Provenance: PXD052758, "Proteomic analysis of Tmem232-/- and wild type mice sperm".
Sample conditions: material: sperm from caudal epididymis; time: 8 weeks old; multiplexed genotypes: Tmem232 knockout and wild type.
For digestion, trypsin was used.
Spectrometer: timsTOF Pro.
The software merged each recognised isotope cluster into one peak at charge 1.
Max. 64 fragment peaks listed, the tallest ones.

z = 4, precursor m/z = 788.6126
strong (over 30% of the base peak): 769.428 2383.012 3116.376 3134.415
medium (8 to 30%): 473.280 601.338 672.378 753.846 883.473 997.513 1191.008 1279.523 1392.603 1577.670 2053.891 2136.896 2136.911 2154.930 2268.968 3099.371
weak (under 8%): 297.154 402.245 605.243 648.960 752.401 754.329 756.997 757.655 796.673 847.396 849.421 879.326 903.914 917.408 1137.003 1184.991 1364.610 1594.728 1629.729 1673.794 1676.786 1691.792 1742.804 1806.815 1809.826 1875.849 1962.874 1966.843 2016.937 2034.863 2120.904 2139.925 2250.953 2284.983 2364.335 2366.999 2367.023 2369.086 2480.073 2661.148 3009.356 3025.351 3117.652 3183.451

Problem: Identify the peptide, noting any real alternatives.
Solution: MKGQC[Carbamidomethyl]EKC[Carbamidomethyl]QEILSVDC[Carbamidomethyl]STNNPAQANLR
Estimated confidence: 0.99

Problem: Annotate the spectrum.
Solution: 297.154 (int. PAQ) | 402.245 (y3) | 473.280 (y4) | 601.338 (y5) | 605.243 (b5) | 672.378 (y6) | 752.401 (y7-NH3) | 756.997 (b19+++) | 769.428 (y7) | 883.473 (y8) | 903.914 (b15++) | 917.408 (b24+++) | 997.513 (y9) | 1137.003 (y20-NH3++) | 1279.523 (b10) | 1364.610 (a11) | 1392.603 (b11) | 1629.729 (y15-NH3) | 1673.794 (b14-H2O) | 1691.792 (b14) | 1742.804 (y16-NH3) | 1806.815 (b15) | 1966.843 (b16) | 2053.891 (b17) | 2136.911 (b18-H2O) | 2154.930 (b18) | 2250.953 (b19-H2O) | 2268.968 (b19) | 2383.012 (b20) | 2480.073 (b21) | 2661.148 (b23-H2O)